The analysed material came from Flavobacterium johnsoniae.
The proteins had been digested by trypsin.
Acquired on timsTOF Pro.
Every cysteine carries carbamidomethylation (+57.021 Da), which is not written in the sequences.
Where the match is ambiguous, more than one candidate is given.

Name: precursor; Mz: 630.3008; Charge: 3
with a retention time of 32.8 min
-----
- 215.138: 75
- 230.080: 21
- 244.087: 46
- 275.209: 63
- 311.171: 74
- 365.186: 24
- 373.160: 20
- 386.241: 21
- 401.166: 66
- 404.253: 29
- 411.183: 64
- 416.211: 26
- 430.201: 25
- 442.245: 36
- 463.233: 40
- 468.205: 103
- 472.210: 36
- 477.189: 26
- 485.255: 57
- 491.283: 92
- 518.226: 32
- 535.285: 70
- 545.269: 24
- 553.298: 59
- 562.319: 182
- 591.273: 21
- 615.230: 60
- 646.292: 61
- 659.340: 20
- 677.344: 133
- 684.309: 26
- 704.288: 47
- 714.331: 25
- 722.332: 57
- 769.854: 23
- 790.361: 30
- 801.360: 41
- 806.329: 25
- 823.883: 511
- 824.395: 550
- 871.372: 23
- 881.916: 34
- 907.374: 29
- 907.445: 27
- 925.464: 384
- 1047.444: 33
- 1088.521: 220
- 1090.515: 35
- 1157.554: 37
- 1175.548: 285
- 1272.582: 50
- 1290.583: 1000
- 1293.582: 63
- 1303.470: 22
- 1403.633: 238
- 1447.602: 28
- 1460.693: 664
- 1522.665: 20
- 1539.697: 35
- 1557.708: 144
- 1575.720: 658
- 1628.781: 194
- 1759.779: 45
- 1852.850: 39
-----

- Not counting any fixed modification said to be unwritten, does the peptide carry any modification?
  Modifications to report: none.

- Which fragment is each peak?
  y11 = 1290.583; y13 = 1460.693; y14 = 1575.720; y15++ = 823.883; y8 = 925.464; y10 = 1175.548; y9 = 1088.521; y5 = 562.319; y14-H2O = 1557.708; y6 = 677.344; b5-H2O = 468.205; y4 = 491.283; a2 = 215.138; int DGID = 401.166; b4-H2O = 411.183; y2 = 275.209; y13-NH3++ = 722.332; y11-H2O = 1272.582; b8 = 801.360; y8++ = 463.233; y10-H2O = 1157.554; y3 = 404.253; y8-H2O = 907.445; int ASEK = 416.211; b7 = 714.331; y3-H2O = 386.241; y6-H2O = 659.340

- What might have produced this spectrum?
  1. ELADGIDSYTFDASEKK (confident)

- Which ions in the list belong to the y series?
  y2, y3, y4, y5, y6, y8, y9, y10, y11, y13, y14 and y15.

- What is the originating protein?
  Dipeptidyl-peptidase-4 (SAMN05444388_101522, A0A1M5GQZ5), residues 86 to 102.

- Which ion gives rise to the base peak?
  m/z 1290.583 is identified as y11, representing the last 11 residues (DSYTFDASEKK), charge 1+.